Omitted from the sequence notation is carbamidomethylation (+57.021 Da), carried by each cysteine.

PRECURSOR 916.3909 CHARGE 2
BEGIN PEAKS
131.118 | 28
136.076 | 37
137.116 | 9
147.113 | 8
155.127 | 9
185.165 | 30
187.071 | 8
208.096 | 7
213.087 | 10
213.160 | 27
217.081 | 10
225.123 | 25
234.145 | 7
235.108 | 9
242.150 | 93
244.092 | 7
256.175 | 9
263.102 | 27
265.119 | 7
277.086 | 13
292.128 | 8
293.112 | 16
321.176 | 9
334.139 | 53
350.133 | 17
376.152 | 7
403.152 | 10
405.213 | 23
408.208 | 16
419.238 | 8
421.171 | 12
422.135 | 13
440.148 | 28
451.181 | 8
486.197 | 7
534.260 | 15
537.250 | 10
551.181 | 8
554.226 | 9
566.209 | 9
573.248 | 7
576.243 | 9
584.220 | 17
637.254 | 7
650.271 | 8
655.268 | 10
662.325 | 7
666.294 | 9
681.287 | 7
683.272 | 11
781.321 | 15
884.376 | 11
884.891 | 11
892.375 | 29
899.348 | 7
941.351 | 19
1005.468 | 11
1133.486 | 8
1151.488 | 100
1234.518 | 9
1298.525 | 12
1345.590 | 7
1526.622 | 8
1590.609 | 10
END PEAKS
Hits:
* IQYEM(+15.99)PLCDEESSSK (0.99)
PTMs: oxidation on M5
Elemental formula: C75H118N18O31S2
Mass error: +1.1 ppm
Bond coverage: 12 of 14
Stretches of unproven order: I1-Q2, P6-L7
Interpreted peaks:
- Y immonium, 136.08
- y1+, 147.11
- int ES, 217.08
- b2-NH3+, 225.12
- y2+, 234.15
- b2+, 242.15
- int YE-CO, 265.12
- int EM(+15.99), 277.09
- int QY, 292.13
- int YE, 293.11
- y3+, 321.18
- b3+, 405.21
- y4+, 408.21
- int QYE, 421.17
- int YEM(+15.99)-H2O, 422.14
- int YEM(+15.99), 440.15
- b4+, 534.26
- y5+, 537.25
- y10++, 576.24
- y6+, 666.29
- b5+, 681.29
- y7+, 781.32
- y8+, 941.35
- y10-H2O+, 1133.49
- y10+, 1151.49
- y11-CH4SO+, 1234.52
- y11+, 1298.53
- y13-CH4SO+, 1526.62

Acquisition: Sample origin: Homo sapiens. Conditions of this sample: material: formalin-fixed paraffin-embedded tumor tissue; clinical group: diffuse large B-cell lymphoma; mixed: patient tumor and super-SILAC cell line standard; extract: tryptic peptides, strong anion exchange fractionation. The digesting enzyme was trypsin. MS2 fragmentation method: HCD.